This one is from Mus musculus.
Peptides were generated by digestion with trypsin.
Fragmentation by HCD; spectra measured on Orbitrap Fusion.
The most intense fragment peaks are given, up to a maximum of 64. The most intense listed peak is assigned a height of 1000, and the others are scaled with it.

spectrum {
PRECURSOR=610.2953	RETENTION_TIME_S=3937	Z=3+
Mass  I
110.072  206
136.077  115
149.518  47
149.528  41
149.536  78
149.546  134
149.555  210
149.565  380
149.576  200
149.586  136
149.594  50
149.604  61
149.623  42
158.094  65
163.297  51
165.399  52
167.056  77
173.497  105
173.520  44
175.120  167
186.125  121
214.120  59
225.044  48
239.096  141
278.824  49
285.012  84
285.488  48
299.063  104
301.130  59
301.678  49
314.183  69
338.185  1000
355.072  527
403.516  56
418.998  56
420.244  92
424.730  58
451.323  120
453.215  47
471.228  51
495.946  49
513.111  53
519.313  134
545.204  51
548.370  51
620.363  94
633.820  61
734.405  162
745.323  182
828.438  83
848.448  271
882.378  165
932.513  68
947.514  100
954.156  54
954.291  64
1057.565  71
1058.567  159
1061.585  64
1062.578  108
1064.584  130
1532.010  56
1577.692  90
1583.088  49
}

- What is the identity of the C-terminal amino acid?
  Residue: arginine (R).

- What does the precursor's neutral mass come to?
  Subtract 1.00728 from the m/z and multiply the result by 3: 1827.864 Da.

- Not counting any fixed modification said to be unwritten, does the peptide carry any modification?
  Yes, as follows: a TMTpro tag on the N-terminus and deamidation on N10.

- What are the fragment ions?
  - y2, 338.185
- b5, 848.448
- immonium H, 110.072
- y5, 745.323
- y1, 175.120
- y6, 882.378
- b4, 734.405
- b2, 519.313
- immonium Y, 136.077
- b6, 947.514
- b3, 620.363
- b1, 420.244
- y1-NH3, 158.094
- int(HYEN(+0.98)), 545.204
- y3, 453.215

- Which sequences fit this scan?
  (+304.21)-DVTNNVHYEN(+0.98)YR (near certain)

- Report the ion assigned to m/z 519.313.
  At m/z 519.313: b2, corresponding to the first 2 residues (DV), charge 1+.

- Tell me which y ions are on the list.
  y1, y2, y3, y5 and y6.